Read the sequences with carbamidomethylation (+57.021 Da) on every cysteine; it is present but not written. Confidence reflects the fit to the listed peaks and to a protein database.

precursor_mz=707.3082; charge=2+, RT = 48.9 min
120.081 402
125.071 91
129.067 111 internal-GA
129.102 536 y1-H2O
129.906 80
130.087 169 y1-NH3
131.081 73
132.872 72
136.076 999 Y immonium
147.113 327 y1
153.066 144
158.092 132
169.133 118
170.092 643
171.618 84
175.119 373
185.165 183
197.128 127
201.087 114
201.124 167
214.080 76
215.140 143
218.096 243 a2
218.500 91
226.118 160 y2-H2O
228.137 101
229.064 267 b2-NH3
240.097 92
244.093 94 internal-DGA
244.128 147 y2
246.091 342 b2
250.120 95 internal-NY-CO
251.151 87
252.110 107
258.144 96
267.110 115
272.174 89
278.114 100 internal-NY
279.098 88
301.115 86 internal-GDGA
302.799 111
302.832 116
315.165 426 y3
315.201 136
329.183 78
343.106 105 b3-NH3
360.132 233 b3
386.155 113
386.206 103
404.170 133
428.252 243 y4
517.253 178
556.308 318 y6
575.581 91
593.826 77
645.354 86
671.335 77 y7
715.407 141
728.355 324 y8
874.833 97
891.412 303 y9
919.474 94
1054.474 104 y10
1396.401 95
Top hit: NMNYYGDGAIAN[Ammonia-loss]K (prob. 75%)
Neutral mass: 1412.602 Da

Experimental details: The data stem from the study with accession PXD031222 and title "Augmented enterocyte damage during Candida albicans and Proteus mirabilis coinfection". Species in the dataset: Candida albicans and Proteus mirabilis HI4320. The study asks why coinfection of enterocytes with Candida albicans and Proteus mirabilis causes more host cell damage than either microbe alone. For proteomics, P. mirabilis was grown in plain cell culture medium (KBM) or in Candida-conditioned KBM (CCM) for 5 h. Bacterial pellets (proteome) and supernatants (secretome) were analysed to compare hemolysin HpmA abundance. Recorded for this sample: strain: HI4320; medium: KBM cell culture medium; treatment: none (unconditioned medium); time: 5 h. Proteins were proteolysed with trypsin. Measured on Q Exactive HF.